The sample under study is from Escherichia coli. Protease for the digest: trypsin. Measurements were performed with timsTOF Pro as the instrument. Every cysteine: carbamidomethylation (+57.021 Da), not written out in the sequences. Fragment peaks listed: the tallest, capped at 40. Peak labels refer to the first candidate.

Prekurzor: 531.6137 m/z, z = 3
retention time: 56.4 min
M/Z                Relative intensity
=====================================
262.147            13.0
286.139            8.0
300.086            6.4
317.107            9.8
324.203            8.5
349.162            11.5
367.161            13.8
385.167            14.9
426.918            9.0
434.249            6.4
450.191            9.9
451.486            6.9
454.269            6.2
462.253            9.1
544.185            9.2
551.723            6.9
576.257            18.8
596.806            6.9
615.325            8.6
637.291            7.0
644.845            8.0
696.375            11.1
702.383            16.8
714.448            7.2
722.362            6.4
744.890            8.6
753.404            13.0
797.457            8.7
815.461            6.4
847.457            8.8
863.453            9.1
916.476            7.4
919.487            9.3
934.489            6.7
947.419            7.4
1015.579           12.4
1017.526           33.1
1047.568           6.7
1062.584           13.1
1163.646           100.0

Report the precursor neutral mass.
1591.819 Da, found by subtracting 1.00728 from the m/z and multiplying the difference by 3.

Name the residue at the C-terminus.
Lysine (K).

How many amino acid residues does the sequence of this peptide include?
The peptide is 14 residues long.

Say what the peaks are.
462.253 [y4]; 722.362 [y6 +PY]; 1062.584 [y9 +ALR]; 1163.646 [y10 +T]; 696.375 [y12 2+ +DI]; 753.404 [y13 2+ +N]; 317.107 [b3 +SND]; 744.890 [y13-NH3 2+]; 300.086 [b3-NH3]

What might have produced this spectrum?
SNDITALRPYLSDK
ID confidence: 99%

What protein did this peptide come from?
Uncharacterized lipoprotein YbjP (ybjP, P75818), residues 57 to 70.

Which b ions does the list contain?
b3.

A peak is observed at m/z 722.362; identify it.
At m/z 722.362 the ion is y6, which denotes the last 6 residues (PYLSDK), charge 1+.

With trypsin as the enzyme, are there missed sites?
The peptide contains none.